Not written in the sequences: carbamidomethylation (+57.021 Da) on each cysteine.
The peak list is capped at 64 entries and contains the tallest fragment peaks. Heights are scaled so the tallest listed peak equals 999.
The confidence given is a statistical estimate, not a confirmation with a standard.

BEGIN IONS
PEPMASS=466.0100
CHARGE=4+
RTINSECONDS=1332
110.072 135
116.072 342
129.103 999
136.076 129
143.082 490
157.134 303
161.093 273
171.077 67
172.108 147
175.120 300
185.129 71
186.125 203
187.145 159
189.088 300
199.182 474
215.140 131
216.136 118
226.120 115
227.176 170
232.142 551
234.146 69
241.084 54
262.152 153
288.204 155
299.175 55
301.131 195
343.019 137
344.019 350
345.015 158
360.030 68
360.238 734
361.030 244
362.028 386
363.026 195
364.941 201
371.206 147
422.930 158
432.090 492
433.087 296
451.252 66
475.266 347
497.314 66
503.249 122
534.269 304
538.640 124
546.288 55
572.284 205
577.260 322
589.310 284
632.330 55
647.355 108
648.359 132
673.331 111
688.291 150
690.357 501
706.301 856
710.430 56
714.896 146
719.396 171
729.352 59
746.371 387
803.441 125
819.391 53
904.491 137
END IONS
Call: RSTGKAN(+0.98)KITITNDKGR
Confidence: favoured
Close rivals: RSTGKANKITITNDKGR selected as M+1 (outside chance)
A deamidated peptide is hard to tell from a heavier isotope of the unmodified one.
Assignments, taking the likeliest candidate:
175.120: y1 +R
232.142: y2 +G
360.238: y3 +K
475.266: y4 +D
589.310: y5 +N
690.357: y6 +T
803.441: y7 +I
904.491: y8 +T
172.108: y3-NH3²⁺
572.284: y5-NH3
673.331: y6-NH3

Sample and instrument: Taxonomy: Homo sapiens. The spectra were recorded with HCD fragmentation.